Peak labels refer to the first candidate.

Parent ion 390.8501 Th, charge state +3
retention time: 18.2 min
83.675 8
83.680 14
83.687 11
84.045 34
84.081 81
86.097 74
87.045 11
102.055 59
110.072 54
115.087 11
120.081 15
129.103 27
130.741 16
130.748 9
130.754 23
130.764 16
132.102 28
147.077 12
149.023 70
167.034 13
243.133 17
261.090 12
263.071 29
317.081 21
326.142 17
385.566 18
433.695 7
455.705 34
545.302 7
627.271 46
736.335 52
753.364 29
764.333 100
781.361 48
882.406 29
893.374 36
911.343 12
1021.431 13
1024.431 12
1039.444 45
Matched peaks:
ion	m/z
immonium E-H2O	84.045
immonium K-NH3	84.081
immonium L/I	86.097
immonium E	102.055
immonium H	110.072
y1	132.102
y2-H2O	243.133
b7 2+	455.705
b5-NH3	627.271
a6	753.364
b6-NH3	764.333
b6	781.361
b7-NH3	893.374
b8-H2O	1021.431
y8-H2O	1024.431
b8	1039.444
Top hit: KERDDHEEL (prob. 90%)
Molecular formula: C47H75N15O20
Cleavages seen: 3 of 8
Protein's organism: Homo sapiens
Observed mass: 1169.528 Da

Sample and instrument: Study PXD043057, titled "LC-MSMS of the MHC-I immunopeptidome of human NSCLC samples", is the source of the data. The sample was prepared from Homo sapiens. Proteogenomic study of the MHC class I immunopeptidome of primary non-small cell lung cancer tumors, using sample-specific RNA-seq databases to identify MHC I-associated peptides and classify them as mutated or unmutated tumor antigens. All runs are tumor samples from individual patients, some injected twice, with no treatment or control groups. The peptides were measured without protease digestion. Acquisition was done on orbitrap.